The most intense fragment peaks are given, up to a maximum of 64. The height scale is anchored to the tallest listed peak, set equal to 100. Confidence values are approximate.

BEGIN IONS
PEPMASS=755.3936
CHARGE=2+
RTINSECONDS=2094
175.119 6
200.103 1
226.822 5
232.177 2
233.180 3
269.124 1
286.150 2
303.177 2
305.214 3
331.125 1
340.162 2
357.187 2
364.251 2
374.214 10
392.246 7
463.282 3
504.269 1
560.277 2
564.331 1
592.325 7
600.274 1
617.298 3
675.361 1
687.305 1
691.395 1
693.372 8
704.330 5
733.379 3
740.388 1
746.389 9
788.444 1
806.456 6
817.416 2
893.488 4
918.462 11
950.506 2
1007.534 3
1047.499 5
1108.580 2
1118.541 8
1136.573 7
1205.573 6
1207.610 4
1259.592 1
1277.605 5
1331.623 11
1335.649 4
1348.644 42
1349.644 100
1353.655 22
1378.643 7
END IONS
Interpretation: [TMTpro]-SAETLSGGEAQR
Match probability: 99%
Modified residues: a TMTpro tag on the N-terminus
Error: -1.9 ppm
Intensity explained: 37%
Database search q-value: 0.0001
Ion assignments: 918.462 = y9, 374.214 = y3, 746.389 = p-H2O(2+), 693.372 = b4, 1118.541 = y11, 392.246 = b1, 592.325 = b3, 1136.573 = b9, 175.119 = y1, 806.456 = b5, 704.330 = y7, 1047.499 = y10, 893.488 = b6, 1207.610 = b10, 463.282 = b2, 1007.534 = b8, 617.298 = y6, 305.214 = intact tag, 817.416 = y8, 357.187 = y3-NH3, 286.150 = y2-NH3, 950.506 = b7, 560.277 = y5, 364.251 = a1, 303.177 = y2, 1108.580 = a9, 687.305 = y7-NH3, 675.361 = b4-H2O, 564.331 = a3, 331.125 = SGGE internal, 600.274 = y6-NH3, 788.444 = b5-H2O

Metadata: The digest was prepared with trypsin. Spectra were acquired on Orbitrap Fusion Lumos.